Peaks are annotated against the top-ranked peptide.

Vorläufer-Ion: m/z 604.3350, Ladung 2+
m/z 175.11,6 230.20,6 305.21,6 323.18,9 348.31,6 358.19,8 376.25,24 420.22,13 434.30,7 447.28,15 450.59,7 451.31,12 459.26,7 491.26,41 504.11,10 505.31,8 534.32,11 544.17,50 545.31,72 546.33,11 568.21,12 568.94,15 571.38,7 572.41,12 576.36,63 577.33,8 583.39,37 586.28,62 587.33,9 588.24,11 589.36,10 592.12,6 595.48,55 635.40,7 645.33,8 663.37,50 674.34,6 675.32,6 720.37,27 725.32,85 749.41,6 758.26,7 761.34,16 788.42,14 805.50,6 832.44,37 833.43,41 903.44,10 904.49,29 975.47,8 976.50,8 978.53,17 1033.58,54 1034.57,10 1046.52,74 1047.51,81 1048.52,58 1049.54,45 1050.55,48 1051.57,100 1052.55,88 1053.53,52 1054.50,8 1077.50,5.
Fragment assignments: y1 +R at 175.11 | y5 at 545.31 | y6 +E at 674.34 | y7 +S at 761.34 | y8 +A at 832.44 | b1 +[TMTpro]-A at 376.25 | b2 +A at 447.28 | b3 +S at 534.32 | b4 +E at 663.37 | b5 +G at 720.37 | b6 +L at 833.43 | b7 +A at 904.49 | b8 +E at 1033.58 | y3-NH3 at 358.19 | b4-H2O at 645.33 | a1 at 348.31 | a4 at 635.40 | a6 at 805.50 | prec-H2O^2 at 595.48 | y5 13C at 546.33 | b8 13C at 1034.57
Best candidate: [TMTpro]-AASEGLAER (very strong, 99%)
Precursor mass error: +2.1 ppm | Intensity explained: 30% | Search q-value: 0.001 | Species: Rattus norvegicus | Order not shown by the fragments: none

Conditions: The sample was sourced from Rattus norvegicus. Recorded for this sample: strain: Sprague Dawley; material: supraoptic nucleus (neuronal cell bodies); group: treatments mixed within TMT plex: control and 48 h water deprivation; fraction: 12. Proteolysis was carried out with trypsin. Run on Orbitrap Fusion Lumos, fragmented with CID. Low-resolution MS/MS; allow 0.5 m/z on fragment masses.